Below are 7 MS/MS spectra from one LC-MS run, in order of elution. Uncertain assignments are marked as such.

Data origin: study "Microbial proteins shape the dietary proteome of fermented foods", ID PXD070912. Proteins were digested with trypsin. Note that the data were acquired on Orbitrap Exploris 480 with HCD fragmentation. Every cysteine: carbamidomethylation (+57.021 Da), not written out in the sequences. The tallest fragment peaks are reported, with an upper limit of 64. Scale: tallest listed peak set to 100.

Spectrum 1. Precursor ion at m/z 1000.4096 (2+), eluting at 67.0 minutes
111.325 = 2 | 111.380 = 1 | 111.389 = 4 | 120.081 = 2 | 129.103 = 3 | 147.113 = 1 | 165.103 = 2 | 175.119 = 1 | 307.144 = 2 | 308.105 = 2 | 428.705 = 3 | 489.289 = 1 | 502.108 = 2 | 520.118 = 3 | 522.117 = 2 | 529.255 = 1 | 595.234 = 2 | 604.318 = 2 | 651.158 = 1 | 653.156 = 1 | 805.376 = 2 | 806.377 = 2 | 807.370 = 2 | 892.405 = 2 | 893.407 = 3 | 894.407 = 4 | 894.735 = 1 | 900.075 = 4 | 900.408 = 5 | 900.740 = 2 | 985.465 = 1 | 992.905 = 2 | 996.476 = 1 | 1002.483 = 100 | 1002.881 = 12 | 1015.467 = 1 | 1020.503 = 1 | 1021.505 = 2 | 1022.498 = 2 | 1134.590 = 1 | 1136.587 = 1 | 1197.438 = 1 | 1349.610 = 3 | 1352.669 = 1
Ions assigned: nothing assigned
Assignment: no peptide assigned
Observed mass: 1998.805 Da

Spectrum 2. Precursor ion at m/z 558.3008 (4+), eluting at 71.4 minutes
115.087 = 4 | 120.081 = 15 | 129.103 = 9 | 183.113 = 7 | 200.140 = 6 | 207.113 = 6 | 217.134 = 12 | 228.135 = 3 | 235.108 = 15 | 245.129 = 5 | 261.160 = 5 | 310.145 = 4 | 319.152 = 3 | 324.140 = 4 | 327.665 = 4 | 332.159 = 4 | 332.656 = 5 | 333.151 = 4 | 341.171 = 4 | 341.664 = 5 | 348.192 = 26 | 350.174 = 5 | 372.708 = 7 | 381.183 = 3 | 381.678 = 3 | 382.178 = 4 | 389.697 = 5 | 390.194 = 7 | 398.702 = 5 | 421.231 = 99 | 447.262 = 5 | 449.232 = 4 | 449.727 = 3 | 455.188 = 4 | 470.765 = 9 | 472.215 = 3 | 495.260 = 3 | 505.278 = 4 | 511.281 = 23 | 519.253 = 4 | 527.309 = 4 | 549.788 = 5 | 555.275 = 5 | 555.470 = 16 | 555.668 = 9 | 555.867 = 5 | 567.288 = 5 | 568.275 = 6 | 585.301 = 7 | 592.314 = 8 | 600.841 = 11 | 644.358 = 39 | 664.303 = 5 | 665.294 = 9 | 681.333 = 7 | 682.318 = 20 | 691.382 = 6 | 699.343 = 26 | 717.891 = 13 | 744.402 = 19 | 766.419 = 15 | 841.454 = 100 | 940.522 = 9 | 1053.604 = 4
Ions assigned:
y7 841.45
y7(2+) 421.23
y11(2+) 644.36
int SFL 348.19
y13(3+) 511.28
y6 744.40
imm F 120.08
y13(2+) 766.42
int FS 235.11
y12(2+) 717.89
int PF-28 217.13
y10(2+) 600.84
y8(2+) 470.77
y8 940.52
int PFSFL 592.31
b6-17 681.33
y6(2+) 372.71
int PFSFLV 691.38
int FS-28 207.11
a2 200.14
int FL 261.16
b7-17(2+) 389.70
int SFLV 447.26
b5-17 567.29
int PF 245.13
b6-17(2+) 341.17
y4 519.25
y9 1053.60
int FSF 382.18
y9(2+) 527.31
int PFS 332.16
int FSFL 495.26
b2 228.14
Assignment: QVKNNNPFSFLVPPKESQR picked at isotope +1
Assignment confidence: high, 90%
Other candidates: none found
Elemental formula: C100H157N29O29; Matched intensity: 71%; Observed mass: 2229.174 Da (M+1 peak); Order taken from the database: Q1-V2, K3-N6, P14-K15, E16-R19

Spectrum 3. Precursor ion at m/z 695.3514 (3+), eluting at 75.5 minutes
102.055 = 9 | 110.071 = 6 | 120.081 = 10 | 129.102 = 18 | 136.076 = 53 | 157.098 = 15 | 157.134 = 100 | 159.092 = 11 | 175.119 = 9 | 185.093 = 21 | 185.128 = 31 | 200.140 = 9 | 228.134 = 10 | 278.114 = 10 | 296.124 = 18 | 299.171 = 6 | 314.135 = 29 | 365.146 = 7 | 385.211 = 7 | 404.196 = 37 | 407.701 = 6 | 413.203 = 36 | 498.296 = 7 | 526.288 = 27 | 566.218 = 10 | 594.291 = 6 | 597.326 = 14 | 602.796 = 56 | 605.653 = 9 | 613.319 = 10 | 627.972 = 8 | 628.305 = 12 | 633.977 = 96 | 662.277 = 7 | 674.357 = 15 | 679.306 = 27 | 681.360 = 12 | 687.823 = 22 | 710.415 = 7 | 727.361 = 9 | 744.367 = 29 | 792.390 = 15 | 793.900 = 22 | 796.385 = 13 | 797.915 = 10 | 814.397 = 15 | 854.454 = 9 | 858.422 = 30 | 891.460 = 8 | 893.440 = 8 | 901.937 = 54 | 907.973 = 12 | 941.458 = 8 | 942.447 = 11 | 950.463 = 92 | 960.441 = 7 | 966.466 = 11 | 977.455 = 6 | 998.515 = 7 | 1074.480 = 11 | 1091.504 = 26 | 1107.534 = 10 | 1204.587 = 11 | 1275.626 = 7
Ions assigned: nothing assigned
Assignment: not identified
Observed mass: 2083.032 Da

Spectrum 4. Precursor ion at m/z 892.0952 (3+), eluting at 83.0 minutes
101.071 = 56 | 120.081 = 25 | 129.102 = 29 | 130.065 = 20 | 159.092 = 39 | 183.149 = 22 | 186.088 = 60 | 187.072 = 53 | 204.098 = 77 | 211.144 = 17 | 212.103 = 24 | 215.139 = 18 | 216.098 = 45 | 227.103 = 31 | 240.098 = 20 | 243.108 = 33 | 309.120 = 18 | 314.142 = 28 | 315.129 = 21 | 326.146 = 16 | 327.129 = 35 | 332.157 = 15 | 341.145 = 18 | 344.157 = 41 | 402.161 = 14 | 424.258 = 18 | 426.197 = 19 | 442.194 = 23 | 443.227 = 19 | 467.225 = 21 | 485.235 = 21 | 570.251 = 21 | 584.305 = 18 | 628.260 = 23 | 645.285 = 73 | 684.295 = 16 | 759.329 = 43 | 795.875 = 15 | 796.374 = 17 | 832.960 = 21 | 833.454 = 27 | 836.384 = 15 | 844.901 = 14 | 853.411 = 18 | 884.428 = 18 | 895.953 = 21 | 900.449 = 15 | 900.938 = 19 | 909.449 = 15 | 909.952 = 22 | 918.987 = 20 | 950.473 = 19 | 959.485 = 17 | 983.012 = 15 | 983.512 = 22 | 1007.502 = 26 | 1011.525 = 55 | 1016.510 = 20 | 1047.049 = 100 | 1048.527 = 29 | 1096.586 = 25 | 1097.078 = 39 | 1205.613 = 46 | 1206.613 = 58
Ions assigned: nothing assigned
Assignment: no peptide assigned
Observed mass: 2673.264 Da

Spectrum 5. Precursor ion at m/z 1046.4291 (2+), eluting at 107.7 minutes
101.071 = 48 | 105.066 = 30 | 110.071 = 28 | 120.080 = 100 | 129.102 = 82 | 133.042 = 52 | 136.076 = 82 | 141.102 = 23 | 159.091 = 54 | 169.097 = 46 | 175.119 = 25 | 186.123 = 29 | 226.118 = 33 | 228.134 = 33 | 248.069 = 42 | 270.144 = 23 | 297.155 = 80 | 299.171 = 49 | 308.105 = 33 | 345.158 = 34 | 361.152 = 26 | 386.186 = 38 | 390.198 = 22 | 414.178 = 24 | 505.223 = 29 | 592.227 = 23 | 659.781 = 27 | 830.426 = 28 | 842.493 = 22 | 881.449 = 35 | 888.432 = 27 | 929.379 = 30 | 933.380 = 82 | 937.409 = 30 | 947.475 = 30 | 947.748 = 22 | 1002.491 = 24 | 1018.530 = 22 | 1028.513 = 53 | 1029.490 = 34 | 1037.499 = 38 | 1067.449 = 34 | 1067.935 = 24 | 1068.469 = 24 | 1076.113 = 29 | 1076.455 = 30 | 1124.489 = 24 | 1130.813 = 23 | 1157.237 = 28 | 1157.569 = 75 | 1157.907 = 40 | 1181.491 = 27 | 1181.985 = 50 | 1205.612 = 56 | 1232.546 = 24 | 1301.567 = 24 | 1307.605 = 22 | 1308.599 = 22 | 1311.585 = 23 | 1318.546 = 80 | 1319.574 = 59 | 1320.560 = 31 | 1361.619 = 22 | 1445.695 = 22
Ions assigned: nothing assigned
Assignment: no confident match
Observed mass: 2090.844 Da

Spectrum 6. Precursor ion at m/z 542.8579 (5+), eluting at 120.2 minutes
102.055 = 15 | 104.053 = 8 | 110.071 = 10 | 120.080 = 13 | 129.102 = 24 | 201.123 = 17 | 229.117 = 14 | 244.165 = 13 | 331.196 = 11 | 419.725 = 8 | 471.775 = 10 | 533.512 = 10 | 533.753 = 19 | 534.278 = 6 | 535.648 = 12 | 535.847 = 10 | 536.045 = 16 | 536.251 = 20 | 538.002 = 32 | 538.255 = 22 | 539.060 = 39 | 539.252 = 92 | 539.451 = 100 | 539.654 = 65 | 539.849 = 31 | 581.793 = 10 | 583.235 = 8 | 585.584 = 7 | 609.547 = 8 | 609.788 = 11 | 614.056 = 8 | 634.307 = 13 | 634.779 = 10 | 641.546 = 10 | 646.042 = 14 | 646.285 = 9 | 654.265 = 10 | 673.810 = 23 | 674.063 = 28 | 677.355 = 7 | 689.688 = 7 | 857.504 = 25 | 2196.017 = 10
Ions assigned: nothing assigned
Assignment: unidentified
Observed mass: 2709.253 Da

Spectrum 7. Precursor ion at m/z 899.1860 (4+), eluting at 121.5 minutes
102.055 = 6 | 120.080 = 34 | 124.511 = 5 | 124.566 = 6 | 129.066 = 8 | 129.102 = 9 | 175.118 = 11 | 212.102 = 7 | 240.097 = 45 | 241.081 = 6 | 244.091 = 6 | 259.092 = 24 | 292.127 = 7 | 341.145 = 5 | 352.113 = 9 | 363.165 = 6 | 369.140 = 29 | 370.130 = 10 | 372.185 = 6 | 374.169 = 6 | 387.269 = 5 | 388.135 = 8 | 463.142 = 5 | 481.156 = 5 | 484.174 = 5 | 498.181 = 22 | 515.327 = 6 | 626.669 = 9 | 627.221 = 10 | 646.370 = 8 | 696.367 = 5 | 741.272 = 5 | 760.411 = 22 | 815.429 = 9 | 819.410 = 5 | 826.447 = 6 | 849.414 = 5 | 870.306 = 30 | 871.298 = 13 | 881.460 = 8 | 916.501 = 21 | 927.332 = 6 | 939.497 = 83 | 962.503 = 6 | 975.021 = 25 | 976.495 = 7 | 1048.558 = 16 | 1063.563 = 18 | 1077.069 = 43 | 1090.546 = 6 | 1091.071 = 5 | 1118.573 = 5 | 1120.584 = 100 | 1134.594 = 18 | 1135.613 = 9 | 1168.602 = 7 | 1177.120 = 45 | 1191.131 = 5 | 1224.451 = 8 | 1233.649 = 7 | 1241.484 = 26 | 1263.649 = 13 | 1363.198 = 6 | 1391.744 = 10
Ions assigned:
y20(2+) 1120.58
y16(2+) 939.50
y21(2+) 1177.12
b2 240.10
y19(2+) 1077.07
imm F 120.08
b7 870.31
b3 369.14
b11 1241.48
y17(2+) 975.02
int EE 259.09
y6 760.41
b4 498.18
y8 916.50
y9 1063.56
y10 1134.59
y18(2+) 1048.56
y11 1263.65
y1 175.12
b5 627.22
y12 1391.74
b3-17 352.11
y16(3+) 626.67
int EEE 388.14
y5 646.37
b11-17 1224.45
int SGF 292.13
y22(2+) 1233.65
a2 212.10
y21-17(2+) 1168.60
y14(2+) 826.45
int EE-18 241.08
imm E 102.06
int PEF 374.17
y4 515.33
int GSNI 372.19
int EN 244.09
int SGFA 363.17
b8 927.33
b4-17 481.16
y3 387.27
b6 741.27
y12(2+) 696.37
a3 341.15
Assignment: [-17.0265]-QQEEENEGSNILSGFAPEFLKEAFGVNMQIVR
Assignment confidence: very high, 99%
Other candidates: none found
Elemental formula: C158H241N41O53S; Matched intensity: 85%; Observed mass: 3592.715 Da; Order taken from the database: Q1-Q2, S9-N10, P17-E18, F19-L20, G25-V26, I30-V31